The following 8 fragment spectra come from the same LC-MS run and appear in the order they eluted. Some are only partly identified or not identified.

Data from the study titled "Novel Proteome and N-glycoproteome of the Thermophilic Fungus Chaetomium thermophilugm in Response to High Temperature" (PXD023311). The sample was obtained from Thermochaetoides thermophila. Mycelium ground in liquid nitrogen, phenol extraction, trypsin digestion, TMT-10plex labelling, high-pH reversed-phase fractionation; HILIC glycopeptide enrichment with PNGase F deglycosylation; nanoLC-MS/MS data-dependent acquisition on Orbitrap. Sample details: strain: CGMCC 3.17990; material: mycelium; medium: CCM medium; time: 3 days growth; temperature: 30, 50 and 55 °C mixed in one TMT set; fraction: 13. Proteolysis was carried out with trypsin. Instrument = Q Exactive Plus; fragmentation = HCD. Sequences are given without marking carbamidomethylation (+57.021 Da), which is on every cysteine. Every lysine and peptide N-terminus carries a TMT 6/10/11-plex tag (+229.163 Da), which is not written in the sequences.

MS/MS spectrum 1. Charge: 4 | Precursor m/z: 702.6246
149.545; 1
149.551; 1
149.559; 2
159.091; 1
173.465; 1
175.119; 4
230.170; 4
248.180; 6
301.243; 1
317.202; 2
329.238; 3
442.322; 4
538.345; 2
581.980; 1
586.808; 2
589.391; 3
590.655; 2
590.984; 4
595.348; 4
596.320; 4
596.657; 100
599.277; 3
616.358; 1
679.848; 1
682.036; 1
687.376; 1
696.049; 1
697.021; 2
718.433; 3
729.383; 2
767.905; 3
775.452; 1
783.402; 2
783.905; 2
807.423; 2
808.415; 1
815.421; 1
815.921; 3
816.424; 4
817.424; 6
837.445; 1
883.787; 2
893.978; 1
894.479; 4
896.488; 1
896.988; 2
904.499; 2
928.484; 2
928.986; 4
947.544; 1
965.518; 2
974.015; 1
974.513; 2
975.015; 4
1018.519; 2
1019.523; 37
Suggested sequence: VIFEGEDPRETDKSEWVVGR picked at isotope +1 [0.99]
Fragment assignments:
- y1, 175.119
- y5, 616.358
- y8^2, 595.348
- y11^2, 767.905
- y13^2, 894.479
- y13^3, 596.657
- y16^3, 697.021
- b1, 329.238
- b2, 442.322
- b3, 589.391
- b4, 718.433
- b5, 775.452
- b6, 904.499
- b7, 1019.523
- y12-NH3^2, 837.445
- a1, 301.243
- internal PRETD, 599.277
- Imm-W, 159.091
- intact tag, 230.170

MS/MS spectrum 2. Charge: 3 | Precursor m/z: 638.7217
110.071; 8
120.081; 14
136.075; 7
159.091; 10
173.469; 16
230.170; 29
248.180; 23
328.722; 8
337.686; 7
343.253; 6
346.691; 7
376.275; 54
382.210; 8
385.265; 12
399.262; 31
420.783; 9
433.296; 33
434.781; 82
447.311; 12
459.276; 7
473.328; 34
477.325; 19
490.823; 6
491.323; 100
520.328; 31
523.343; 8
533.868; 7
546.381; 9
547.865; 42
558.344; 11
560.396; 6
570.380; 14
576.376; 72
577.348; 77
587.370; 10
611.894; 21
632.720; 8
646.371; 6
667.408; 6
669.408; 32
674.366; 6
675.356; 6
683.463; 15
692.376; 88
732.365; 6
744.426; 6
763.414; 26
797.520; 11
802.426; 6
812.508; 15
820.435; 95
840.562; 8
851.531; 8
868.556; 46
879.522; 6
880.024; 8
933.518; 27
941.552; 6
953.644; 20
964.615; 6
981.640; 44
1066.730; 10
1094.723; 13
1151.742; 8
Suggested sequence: RGQILALLGAN(deam)GSGK [0.99]
Fragment assignments:
- y1, 376.275
- y2, 433.296
- y3, 520.328
- y4, 577.348
- y5, 692.376
- y5^2, 346.691
- y6, 763.414
- y6^2, 382.210
- y7, 820.435
- y8, 933.518
- b5, 797.520
- b5^2, 399.262
- b6, 868.556
- b6^2, 434.781
- b7, 981.640
- b7^2, 491.323
- b8, 1094.723
- b8^2, 547.865
- b9, 1151.742
- b9^2, 576.376
- b10^2, 611.894
- b11^2, 669.408
- y5-H2O, 674.366
- y5-NH3, 675.356
- y5-H2O^2, 337.686
- y7-H2O, 802.426
- b4-NH3, 667.408
- b6-NH3, 851.531
- b7-NH3, 964.615
- a6, 840.562
- a7, 953.644
- a8, 1066.730
- p-H2O^3, 632.720
- intact tag, 230.170

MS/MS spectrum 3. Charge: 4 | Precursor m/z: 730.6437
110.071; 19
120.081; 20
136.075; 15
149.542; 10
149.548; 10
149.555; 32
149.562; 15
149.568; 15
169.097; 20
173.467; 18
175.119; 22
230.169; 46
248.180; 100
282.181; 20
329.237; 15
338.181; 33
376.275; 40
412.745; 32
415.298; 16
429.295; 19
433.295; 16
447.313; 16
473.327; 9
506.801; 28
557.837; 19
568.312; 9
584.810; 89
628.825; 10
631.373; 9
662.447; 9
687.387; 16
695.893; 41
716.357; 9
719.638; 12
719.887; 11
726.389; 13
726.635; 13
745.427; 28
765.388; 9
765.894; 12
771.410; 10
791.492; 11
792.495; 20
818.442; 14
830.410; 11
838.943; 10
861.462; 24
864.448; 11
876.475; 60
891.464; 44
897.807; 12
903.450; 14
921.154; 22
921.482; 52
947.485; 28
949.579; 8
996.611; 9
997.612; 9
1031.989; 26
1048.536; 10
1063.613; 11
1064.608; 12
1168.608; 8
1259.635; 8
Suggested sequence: unidentified

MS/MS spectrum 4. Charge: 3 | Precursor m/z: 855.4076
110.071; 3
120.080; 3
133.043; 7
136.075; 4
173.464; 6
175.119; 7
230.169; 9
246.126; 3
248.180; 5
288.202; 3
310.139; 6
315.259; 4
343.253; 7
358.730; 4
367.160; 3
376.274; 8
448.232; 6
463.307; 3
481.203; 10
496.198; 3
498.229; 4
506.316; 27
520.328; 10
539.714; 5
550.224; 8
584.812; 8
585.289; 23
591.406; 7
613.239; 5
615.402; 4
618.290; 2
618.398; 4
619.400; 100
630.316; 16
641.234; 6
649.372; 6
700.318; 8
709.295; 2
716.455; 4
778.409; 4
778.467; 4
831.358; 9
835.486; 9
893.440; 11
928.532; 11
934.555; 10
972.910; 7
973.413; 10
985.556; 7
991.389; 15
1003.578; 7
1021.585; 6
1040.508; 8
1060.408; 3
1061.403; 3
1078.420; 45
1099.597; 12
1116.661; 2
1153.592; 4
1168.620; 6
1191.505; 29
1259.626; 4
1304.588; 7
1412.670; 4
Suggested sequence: IYLPPDGNCLLSCMDHCLR picked at isotope +1 [0.99]
Fragment assignments:
- y1, 175.119
- y2, 288.202
- y3, 448.232
- y4, 585.289
- y5, 700.318
- y6, 831.358
- y7, 991.389
- y7^2, 496.198
- y8, 1078.420
- y8^2, 539.714
- y9, 1191.505
- y10, 1304.588
- y16^2, 972.910
- b1, 343.253
- b2, 506.316
- b3, 619.400
- b4, 716.455
- b6, 928.532
- b7, 985.556
- b8, 1099.597
- b9, 1259.626
- y8-H2O, 1060.408
- y8-NH3, 1061.403
- a1, 315.259
- a3, 591.406
- internal PPD, 310.139
- internal PPDG, 367.160
- internal PPDGN, 481.203
- internal PPDGNC, 641.234
- Imm-H, 110.071
- Imm-C(cam), 133.043
- Imm-Y, 136.075
- intact tag, 230.169
- y16^2 isotope, 973.413

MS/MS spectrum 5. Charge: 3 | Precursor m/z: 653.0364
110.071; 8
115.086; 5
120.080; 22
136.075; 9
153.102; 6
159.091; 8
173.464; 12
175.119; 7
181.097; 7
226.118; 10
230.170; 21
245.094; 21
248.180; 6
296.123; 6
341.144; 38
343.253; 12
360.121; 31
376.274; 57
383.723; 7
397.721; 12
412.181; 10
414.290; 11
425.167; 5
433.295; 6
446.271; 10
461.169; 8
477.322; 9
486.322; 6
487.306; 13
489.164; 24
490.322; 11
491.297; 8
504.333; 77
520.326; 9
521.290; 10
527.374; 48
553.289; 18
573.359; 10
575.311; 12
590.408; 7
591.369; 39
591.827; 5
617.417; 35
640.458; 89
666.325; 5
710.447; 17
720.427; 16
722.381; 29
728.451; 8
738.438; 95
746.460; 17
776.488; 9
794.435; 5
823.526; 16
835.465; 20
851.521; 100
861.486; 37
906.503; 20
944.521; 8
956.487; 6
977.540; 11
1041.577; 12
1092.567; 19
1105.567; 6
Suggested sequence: LFTFLPM(ox)DEIQK picked at isotope +1 [0.99]
Fragment assignments:
- y1, 376.274
- y2, 504.333
- y3, 617.417
- y4, 746.460
- y5, 861.486
- y7, 1105.567
- y7^2, 553.289
- b1, 343.253
- b2, 490.322
- b3, 591.369
- b4, 738.438
- b5, 851.521
- y2-H2O, 486.322
- y2-NH3, 487.306
- y4-H2O, 728.451
- y6-CH4SO, 944.521
- y7-CH4SO, 1041.577
- y7-CH4SO^2, 521.290
- b3-H2O, 573.359
- b4-H2O, 720.427
- a4, 710.447
- a5, 823.526
- internal PM(ox), 245.094
- internal PM(ox)D, 360.121
- internal PM(ox)DE, 489.164
- Imm-F, 120.080
- intact tag, 230.170

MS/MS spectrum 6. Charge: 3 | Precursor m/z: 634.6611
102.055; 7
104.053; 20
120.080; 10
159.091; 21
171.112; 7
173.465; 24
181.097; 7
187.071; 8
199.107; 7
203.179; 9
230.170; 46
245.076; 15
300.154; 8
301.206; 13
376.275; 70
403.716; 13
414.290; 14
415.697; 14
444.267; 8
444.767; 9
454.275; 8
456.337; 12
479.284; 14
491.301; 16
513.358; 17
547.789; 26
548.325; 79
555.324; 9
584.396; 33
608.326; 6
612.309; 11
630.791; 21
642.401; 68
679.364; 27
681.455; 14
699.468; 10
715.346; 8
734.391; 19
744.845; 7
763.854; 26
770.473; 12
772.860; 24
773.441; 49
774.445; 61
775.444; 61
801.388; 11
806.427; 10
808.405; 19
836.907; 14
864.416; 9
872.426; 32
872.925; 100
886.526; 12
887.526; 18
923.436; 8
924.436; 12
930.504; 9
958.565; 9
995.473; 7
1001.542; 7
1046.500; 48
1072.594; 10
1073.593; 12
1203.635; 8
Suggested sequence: ALVEMLADEMGDK + a sodium ion in place of a proton (+21.982 Da) (site open) [0.90]
Fragment assignments:
- y1, 376.275
- y2, 491.301
- y3, 548.325
- y4, 679.364
- y5, 808.405
- y9^2, 630.791
- y11^2, 744.845
- y12^2, 801.388
- b1, 301.206
- b2, 414.290
- b3, 513.358
- b4, 642.401
- b5, 773.441
- b6, 886.526
- Imm-E, 102.055
- Imm-M, 104.053
- intact tag, 230.170

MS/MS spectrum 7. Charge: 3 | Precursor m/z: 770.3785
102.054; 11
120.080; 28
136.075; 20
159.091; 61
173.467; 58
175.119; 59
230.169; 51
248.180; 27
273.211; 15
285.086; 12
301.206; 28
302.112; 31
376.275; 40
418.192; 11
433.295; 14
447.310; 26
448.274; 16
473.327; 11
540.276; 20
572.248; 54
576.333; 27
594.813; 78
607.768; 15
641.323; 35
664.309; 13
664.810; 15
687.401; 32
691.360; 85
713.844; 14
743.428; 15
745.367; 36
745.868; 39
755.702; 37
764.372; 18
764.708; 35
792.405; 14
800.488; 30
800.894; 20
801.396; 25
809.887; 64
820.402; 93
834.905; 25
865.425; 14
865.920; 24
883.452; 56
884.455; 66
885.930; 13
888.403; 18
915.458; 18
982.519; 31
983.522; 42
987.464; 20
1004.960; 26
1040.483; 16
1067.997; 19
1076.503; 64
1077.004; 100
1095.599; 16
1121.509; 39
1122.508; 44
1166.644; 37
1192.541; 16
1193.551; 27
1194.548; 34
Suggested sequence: AFQDEWDALVLETYTTR plus a sodium ion in place of a proton (+21.982 Da), site not determined [0.90]
Fragment assignments:
- y1, 175.119
- y4, 540.276
- y5, 641.323
- y7, 883.452
- y8, 982.519
- y9, 1095.599
- y10, 1166.644
- y12^2, 745.367
- y13^2, 809.887
- y16^2, 1004.960
- b1, 301.206
- b2, 448.274
- b3, 576.333
- b4, 691.360
- b5, 820.402
- a1, 273.211
- a5, 792.405
- p-H2O^3, 764.372
- p-NH3^3, 764.708
- Imm-E, 102.054
- Imm-F, 120.080
- Imm-Y, 136.075
- Imm-W, 159.091
- intact tag, 230.169
- y12^2 isotope, 745.868

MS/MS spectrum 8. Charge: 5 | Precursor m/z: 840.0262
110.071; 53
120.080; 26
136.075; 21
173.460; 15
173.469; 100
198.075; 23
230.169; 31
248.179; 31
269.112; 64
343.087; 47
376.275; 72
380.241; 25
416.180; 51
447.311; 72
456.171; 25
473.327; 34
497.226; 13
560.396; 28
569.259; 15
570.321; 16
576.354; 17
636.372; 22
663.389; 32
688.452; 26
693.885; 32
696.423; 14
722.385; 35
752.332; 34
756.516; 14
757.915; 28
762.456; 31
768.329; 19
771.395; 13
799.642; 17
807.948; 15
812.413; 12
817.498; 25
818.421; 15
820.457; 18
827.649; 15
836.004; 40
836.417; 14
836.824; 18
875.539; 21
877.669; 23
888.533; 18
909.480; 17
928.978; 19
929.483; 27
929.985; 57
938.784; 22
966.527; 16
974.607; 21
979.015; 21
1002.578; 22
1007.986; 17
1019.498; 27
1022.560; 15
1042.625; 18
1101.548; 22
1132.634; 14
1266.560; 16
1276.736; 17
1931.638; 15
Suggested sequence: GKDGQVLDDGAVEDVMNHLMDDLEHNAEQLAK picked at isotope +2 [0.98]
Fragment assignments:
- y1, 376.275
- y2, 447.311
- y3, 560.396
- y4, 688.452
- y5, 817.498
- y6, 888.533
- y7, 1002.578
- y8^2, 570.321
- b3^2, 380.241
- b8^2, 636.372
- b9^2, 693.885
- b11^2, 757.915
- b14^2, 929.483
- b15^2, 979.015
- b17^2, 1101.548
- Imm-H, 110.071
- intact tag, 230.169
- b14^2 isotope, 929.985